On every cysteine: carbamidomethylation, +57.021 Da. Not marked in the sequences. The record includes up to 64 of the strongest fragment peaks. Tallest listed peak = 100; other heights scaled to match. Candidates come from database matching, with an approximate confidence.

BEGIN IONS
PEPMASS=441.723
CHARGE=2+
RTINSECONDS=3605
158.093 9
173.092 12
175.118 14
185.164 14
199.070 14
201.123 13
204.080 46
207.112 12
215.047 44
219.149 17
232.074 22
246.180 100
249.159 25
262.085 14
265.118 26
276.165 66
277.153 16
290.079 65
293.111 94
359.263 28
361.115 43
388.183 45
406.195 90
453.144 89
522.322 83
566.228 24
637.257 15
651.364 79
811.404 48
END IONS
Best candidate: ACEYLVK 99%
Chemical formula: C39H63N9O12S | Calculated monoisotopic mass: 881.4317 Da | Backbone bonds with an ion: 5 of 6 | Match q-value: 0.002 | Precursor neutral mass: 881.431 Da
Ions assigned: 246.180 = y2, 359.263 = y3, 522.322 = y4, 651.364 = y5, 811.404 = y6, 406.195 = y6^2+, 232.074 = b2, 361.115 = b3, 637.257 = b5, 204.080 = a2, 453.144 = internal CEY, 566.228 = internal CEYL

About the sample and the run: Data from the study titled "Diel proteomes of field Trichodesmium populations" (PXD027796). Conditions of this sample: organism: Trichodesmium; material: colonies of mixed morphology; setting: open ocean surface, subtropical Atlantic; extract: SDS protein extract, tryptic digest. Peptides were produced with trypsin as the protease. The data come from Q Exactive HF.